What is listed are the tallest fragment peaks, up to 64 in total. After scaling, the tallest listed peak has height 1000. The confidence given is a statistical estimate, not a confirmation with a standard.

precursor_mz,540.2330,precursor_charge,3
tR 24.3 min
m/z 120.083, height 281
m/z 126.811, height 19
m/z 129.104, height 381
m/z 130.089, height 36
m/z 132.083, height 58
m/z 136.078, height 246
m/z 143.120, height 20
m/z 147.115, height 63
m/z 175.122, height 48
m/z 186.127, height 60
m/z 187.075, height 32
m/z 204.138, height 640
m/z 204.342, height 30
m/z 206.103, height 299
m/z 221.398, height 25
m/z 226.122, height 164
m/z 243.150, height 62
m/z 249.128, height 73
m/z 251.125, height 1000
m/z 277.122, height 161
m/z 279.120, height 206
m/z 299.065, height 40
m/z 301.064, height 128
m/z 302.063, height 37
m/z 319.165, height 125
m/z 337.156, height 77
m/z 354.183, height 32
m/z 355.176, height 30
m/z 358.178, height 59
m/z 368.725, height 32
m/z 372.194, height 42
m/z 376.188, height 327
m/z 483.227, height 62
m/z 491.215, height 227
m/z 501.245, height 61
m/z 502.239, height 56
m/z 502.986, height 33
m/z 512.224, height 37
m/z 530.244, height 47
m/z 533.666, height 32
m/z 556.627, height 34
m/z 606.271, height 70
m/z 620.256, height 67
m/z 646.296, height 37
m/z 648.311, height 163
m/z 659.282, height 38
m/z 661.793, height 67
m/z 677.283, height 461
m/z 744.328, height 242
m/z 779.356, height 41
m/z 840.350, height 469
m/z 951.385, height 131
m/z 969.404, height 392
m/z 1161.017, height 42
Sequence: MFENKEYGEDGN[+0.9840]GK
Confidence: high, 99%
Competing matches: none in contention
Calculated monoisotopic mass: 1617.6617 Da; Share of listed intensity explained: 73%; Backbone bonds with an ion: 11 of 13; Species: Homo sapiens; Neutral mass: 1617.677 Da; Residues the ladder does not order: N4-E6
Peak labels:
147.12: y_1
204.14: y_2
319.17: y_3
376.19: y_4
491.22: y_5
620.26: y_6
677.28: y_7
840.35: y_8
606.27: y_11++
744.33: y_13++
279.12: b_2
779.36: b_6
129.10: y_1-H2O
130.09: y_1-NH3
186.13: y_2-H2O
358.18: y_4-H2O
951.39: y_9-H2O
661.79: y_12-H2O++
251.13: a_2
187.08: int. GE
243.15: int. NK
249.13: int. FE-CO
277.12: int. FE
354.18: int. ENK-H2O
372.19: int. ENK
120.08: Imm-F
136.08: Imm-Y

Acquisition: The sample originates from Homo sapiens. Fragmentation | HCD.